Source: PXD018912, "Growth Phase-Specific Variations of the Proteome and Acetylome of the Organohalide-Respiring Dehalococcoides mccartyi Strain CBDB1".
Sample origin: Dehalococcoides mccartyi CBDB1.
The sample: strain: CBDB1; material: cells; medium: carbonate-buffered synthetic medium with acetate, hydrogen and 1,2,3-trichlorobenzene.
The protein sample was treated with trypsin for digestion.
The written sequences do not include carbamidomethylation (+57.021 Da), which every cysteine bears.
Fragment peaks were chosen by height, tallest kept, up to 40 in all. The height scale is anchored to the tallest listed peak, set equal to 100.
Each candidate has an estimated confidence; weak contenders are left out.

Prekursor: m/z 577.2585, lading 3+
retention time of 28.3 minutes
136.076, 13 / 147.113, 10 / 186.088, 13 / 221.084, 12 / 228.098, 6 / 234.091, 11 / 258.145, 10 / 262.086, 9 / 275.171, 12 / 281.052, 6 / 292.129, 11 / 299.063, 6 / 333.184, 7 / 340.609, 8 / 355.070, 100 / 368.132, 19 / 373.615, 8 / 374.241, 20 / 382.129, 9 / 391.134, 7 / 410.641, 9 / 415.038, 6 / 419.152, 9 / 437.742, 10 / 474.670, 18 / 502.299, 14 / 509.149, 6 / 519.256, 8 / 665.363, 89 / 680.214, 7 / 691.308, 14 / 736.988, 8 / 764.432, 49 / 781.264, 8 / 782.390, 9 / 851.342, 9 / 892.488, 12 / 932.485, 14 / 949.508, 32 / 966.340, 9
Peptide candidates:
1. CTSCNGTGQVYQVQK, probability 99%
Modifications: only the fixed ones
Molecular formula: C69H112N22O26S2
Intensity explained: 57%
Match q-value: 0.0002
Precursor neutral mass: 1728.754 Da
Order not shown by the fragments: C1-T2, S3-C4, N5-G6
Explained peaks: imm. Y (136.076), y1 (147.113), internal-GQ (186.088), a2 (234.091), y2-17 (258.145), b2 (262.086), y2 (275.171), internal-YQ (292.129), y5(2+) (333.184), y3 (374.241), y4 (502.299), b4 (509.149), internal-QVYQ (519.256), y5 (665.363), b6 (680.214), y6 (764.432), b7 (781.264), y7 (892.488), y8-17 (932.485), y8 (949.508), b9 (966.340)